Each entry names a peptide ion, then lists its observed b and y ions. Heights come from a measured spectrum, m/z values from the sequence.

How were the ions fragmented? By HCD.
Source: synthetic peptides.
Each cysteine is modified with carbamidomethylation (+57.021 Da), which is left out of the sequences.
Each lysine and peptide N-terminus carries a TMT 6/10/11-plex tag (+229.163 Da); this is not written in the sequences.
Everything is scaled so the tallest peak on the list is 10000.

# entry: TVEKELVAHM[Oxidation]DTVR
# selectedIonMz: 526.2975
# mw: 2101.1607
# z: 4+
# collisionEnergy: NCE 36
ProductMz|INTENSITY|annotation
175.119|1000|y1
274.187|300|y2
331.218|300|b1
375.235|1600|y3
387.682|1000|y6 2+
423.200|500|y7 2+
430.286|500|b2
458.797|1600|b4 2+
489.297|800|b9 3+
490.262|2100|y4
523.318|7700|b5 2+
538.309|200|b10 3+
559.329|300|b3
576.652|400|b11 3+
579.860|8398|b6 2+
629.395|8398|b7 2+
637.297|1300|y5
664.913|10000|b8 2+
733.443|300|b9 2+
774.356|500|y6
845.393|300|y7

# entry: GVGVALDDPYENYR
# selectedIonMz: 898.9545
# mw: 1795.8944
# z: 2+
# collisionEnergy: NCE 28
ProductMz|INTENSITY|annotation
175.119|400|y1
287.192|400|b1
338.182|200|y2
386.260|700|b2
443.282|400|b3
452.225|500|y3
542.350|1000|b4
581.268|100|y4
613.387|700|b5
726.471|400|b6
841.384|10000|y6
956.525|7500|b8
1071.438|200|y8
1184.522|200|y9
1216.641|100|b10
1255.559|400|y10
1345.684|300|b11
1411.649|400|y12
1459.727|100|b12

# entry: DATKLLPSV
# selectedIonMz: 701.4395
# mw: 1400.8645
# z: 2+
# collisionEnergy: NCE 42
ProductMz|INTENSITY|annotation
205.118|900|y2
302.171|2100|y3
345.197|2200|b1
415.255|300|y4
416.234|1200|b2
437.774|7002|b4 2+
493.826|1801|y7 2+
494.316|10000|b5 2+
517.282|1400|b3
550.858|6099|b6 2+
599.384|200|b7 2+
642.900|400|b8 2+
874.540|1600|b4
885.597|200|y6
986.645|300|y7
987.624|1000|b5
1057.682|100|y8
1100.708|400|b6

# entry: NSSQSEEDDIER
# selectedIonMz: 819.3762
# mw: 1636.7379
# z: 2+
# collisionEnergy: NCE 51
ProductMz|INTENSITY|annotation
175.119|10000|y1
304.162|1300|y2
344.213|3401|b1
417.246|4299|y3
431.245|2200|b2
518.277|2300|b3
532.273|1899|y4
646.336|1801|b4
647.299|400|y5
733.368|800|b5
776.342|200|y6
862.410|400|b6
991.453|100|b7
992.417|100|y8
1106.480|100|b8

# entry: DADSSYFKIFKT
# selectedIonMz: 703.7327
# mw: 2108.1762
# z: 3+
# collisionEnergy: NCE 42
ProductMz|INTENSITY|annotation
345.197|5498|b1
416.234|1700|b2
477.323|3401|y2
531.261|10000|b3
547.871|600|y5 2+
618.293|2800|b4
621.405|700|y6 2+
624.392|5298|y3
686.861|5498|b8 2+
702.936|500|y7 2+
705.325|4700|b5
737.476|3401|y4
743.403|1899|b9 2+
746.452|300|y8 2+
789.968|1400|y9 2+
816.937|800|b10 2+
847.482|300|y10 2+
868.389|4199|b6
883.000|700|y11 2+
1015.457|3401|b7
1094.734|500|y5
1241.802|400|y6
1372.715|300|b8